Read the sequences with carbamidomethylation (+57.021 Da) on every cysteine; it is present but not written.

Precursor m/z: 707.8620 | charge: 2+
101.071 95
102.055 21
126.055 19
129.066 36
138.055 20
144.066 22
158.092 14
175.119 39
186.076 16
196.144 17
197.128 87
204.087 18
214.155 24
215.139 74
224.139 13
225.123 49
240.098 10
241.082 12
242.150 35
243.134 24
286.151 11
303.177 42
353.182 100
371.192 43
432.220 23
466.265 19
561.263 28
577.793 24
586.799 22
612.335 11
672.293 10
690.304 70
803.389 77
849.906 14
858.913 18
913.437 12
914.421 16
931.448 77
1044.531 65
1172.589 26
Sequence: EIQLQIEEEQR [0.99]
Elemental formula: C59H99N17O23 | Monoisotopic mass: 1413.7100 Da | Error: -0.4 ppm | Matched intensity: 78%
Fragment matches:
* 353.18 = b3-H2O
* 101.07 = immonium Q
* 803.39 = y6
* 931.45 = y7
* 215.14 = a2
* 690.30 = y5
* 1044.53 = y8
* 225.12 = b2-H2O
* 371.19 = b3
* 303.18 = y2
* 175.12 = y1
* 242.15 = int(IQ)
* 561.26 = y4
* 1172.59 = y9
* 577.79 = y9-H2O^2
* 214.16 = int(IQ-CO)
* 243.13 = b2
* 432.22 = y3
* 586.80 = y9^2
* 102.06 = a1
* 466.27 = b4-H2O
* 914.42 = y7-NH3
* 158.09 = y1-NH3
* 913.44 = y7-H2O
* 612.34 = b5
* 286.15 = y2-NH3
* 672.29 = y5-H2O

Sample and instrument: Sample source (organism): Brugia malayi. Sample conditions: material: whole worms; time: adult male; treatment: PNGase F deglycosylation in 18O water; extract: total tryptic peptides (no enrichment). Enzyme: trypsin. The data come from Q Exactive.